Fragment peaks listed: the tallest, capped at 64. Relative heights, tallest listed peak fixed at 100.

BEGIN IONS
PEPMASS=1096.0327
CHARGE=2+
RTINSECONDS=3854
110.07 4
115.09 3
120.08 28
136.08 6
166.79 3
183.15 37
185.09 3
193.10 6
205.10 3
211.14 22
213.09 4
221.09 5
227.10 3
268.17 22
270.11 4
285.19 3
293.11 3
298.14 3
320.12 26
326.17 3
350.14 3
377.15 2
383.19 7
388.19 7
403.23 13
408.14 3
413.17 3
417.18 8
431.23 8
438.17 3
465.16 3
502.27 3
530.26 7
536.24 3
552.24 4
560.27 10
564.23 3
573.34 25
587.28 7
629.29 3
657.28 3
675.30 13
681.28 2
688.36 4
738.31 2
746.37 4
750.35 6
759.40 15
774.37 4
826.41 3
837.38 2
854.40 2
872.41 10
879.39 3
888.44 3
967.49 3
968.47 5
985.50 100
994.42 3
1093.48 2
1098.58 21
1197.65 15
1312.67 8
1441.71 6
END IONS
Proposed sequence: FGDPLGYEDVIPEADREGVI (confidence 99%)
PTMs: none
Monoisotopic mass: 2190.0481 Da
Cleavages seen: 14 of 19
Protein match: Integrin alpha-M (ITGAM, P11215)
Protein positions: 262-281
Organism: Homo sapiens
Peak labels:
120.08	imm F
136.08	imm Y
183.15	internal-PL-CO
185.09	internal-DP-CO
193.10	internal-GY-CO
205.10	b2
211.14	internal-PL
213.09	internal-DP
221.09	internal-GY
227.10	internal-PE
268.17	internal-PLG
270.11	internal-GDP
293.11	internal-YE
298.14	internal-PEA
320.12	b3
326.17	internal-DPL
350.14	internal-GYE
383.19	internal-GDPL
408.14	internal-YED
413.17	internal-PEAD
417.18	b4
431.23	internal-PLGY
465.16	internal-GYED
502.27	a5
530.26	b5
560.27	internal-PLGYE
573.34	y5
587.28	b6
675.30	internal-PLGYED
688.36	y6
750.35	b7
759.40	y7
879.39	b8
888.44	y8
967.49	y9-H2O
968.47	y9-NH3
985.50	y9
994.42	b9
1093.48	b10
1098.58	y10
1197.65	y11
1312.67	y12
1441.71	y13

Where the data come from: organism=Homo sapiens. Experimental condition: clinical group: histologically normal; time: adult; material: monocytes; extract: basic reversed-phase peptide fractionation; method: basic reversed-phase fractionation, LTQ Orbitrap Velos; fraction: 14. MS2 fragmentation method: HCD.